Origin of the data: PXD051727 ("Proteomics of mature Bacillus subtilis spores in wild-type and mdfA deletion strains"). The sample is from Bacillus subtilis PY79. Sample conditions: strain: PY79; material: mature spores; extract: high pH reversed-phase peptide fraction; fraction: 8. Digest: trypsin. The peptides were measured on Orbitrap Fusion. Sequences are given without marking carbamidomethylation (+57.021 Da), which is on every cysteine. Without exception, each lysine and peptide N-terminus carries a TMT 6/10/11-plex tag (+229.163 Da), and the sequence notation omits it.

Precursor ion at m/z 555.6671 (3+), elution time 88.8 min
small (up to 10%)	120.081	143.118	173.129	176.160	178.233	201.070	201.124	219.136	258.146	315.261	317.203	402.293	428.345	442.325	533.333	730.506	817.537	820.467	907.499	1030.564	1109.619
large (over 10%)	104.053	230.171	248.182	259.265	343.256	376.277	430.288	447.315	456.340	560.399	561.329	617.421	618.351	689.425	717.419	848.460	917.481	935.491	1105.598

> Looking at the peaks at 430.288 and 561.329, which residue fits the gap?
The distance between the peaks is 131.041, which fits the residue mass of methionine (M), 131.040.

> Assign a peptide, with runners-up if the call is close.
SIMGVMSLGIAK - secure, 99%

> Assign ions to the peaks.
104.053 (M immonium), 173.129 (int. SL-CO), 201.124 (int. SL), 230.171 (cleaved tag), 258.146 (int. SLG), 317.203 (b1), 376.277 (y1), 402.293 (a2), 430.288 (b2), 447.315 (y2), 533.333 (a3), 560.399 (y3), 561.329 (b3), 617.421 (y4), 618.351 (b4), 689.425 (a5), 717.419 (b5), 730.506 (y5), 817.537 (y6), 820.467 (a6), 848.460 (b6), 907.499 (a7), 917.481 (b7-H2O), 935.491 (b7), 1030.564 (b8-H2O), 1105.598 (b9)